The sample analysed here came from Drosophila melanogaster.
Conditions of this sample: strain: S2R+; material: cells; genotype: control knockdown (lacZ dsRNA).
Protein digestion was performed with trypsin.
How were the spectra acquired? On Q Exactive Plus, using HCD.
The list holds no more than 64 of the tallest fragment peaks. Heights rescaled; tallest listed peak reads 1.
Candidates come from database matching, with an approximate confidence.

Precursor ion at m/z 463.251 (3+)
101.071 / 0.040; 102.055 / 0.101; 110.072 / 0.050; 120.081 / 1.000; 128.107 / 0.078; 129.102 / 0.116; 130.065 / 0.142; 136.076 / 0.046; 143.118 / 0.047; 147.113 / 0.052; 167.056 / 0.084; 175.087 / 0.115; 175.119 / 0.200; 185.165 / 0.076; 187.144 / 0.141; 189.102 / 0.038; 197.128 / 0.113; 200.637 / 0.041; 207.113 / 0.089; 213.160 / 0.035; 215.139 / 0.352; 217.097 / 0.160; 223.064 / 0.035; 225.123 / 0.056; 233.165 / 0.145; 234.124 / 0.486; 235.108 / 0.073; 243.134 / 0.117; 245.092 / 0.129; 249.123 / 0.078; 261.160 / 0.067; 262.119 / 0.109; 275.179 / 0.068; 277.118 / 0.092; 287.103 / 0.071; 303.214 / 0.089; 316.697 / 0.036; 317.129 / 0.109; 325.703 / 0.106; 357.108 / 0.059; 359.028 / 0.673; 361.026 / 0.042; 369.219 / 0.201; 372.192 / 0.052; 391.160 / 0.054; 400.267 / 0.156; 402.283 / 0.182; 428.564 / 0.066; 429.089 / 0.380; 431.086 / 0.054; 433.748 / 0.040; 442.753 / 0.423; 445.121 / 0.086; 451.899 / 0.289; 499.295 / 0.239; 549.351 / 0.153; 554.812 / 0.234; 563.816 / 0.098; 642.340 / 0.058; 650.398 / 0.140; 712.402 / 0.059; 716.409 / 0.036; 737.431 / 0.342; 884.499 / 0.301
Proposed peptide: NFEIFSTFVKR
Est. probability: 99%
Modified residues: none; Calculated monoisotopic mass: 1386.7296 Da; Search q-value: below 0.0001; Taxon: Drosophila melanogaster; Precursor neutral mass: 1386.731 Da; Residues whose order the peaks leave open: N1-F2
Interpreted peaks:
ion	m/z
E immonium	102.055
F immonium	120.081
y1+	175.119
int(FS-CO)	207.113
int(EI-CO)	215.139
int(FS-H2O)	217.097
int(EI-H2O)	225.123
int(IF-CO)	233.165
a2+	234.124
int(FS)	235.108
int(EI)	243.134
b2-NH3+	245.092
int(TF)	249.123
int(IF)	261.160
b2+	262.119
y4++	275.179
int(FE)	277.118
y2+	303.214
y5-H2O++	316.697
y5++	325.703
y6++	369.219
b3+	391.160
y3+	402.283
y7-H2O++	433.748
y7++	442.753
y8++	499.295
y4+	549.351
y9-H2O++	554.812
y9++	563.816
y5+	650.398
y6+	737.431
y7+	884.499